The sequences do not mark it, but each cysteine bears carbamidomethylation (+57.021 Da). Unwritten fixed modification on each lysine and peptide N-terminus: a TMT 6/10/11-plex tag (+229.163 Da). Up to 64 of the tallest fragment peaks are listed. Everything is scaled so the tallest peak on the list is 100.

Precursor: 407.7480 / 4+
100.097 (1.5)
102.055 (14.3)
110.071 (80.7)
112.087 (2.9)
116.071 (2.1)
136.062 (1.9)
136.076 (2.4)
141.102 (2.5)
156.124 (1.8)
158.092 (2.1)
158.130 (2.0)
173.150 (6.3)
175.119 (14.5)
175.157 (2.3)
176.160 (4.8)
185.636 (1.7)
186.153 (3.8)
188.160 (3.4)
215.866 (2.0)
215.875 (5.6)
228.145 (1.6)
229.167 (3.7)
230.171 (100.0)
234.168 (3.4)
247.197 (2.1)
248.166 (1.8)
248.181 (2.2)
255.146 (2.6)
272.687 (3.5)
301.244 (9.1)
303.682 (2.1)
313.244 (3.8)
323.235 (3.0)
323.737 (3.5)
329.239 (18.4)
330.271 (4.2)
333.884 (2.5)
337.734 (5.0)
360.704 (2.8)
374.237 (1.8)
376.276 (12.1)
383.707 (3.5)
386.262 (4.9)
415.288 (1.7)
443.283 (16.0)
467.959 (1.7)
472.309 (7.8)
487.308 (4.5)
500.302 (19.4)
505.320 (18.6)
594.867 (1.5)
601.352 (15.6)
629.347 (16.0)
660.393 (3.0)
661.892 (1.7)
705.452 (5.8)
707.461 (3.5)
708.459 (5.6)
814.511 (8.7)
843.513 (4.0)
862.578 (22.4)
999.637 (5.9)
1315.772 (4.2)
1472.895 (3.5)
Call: VNGEHKEK
Assignment confidence: confident
Mods: only the fixed ones | Monoisotopic mass: 1626.9662 Da | Precursor mass error: -2.0 ppm | Explained intensity: 70% | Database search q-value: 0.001 | Measured neutral mass: 1626.963 Da | Order taken from the database: none
Matched peaks: tag ion (230.171) | H immonium (110.071) | y3 (862.578) | b3 (500.302) | y2 (505.320) | b1 (329.239) | b2 (443.283) | b4 (629.347) | a4 (601.352) | E immonium (102.055) | y1 (376.276) | a1 (301.244) | a3 (472.309) | y4 (999.637) | y2-18 (487.308) | b5(2+) (383.707) | y4(3+) (333.884) | a2 (415.288)

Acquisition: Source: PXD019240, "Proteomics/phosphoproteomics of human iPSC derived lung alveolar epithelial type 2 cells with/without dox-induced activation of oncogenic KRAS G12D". The specimen is from Homo sapiens. Sample details: strain: iPSC line with NKX2-1 GFP and SFTPC tdTomato reporters; material: iPSC-derived alveolar epithelial type 2 cells; genotype: doxycycline-inducible KRAS G12D in AAVS1; extract: whole proteome; tmt mix: doxycycline vs vehicle. The digestion used trypsin. Spectra were acquired on Q Exactive HF-X. Fragment m/z values are singly charged equivalents where a charge could be assigned, and as recorded otherwise.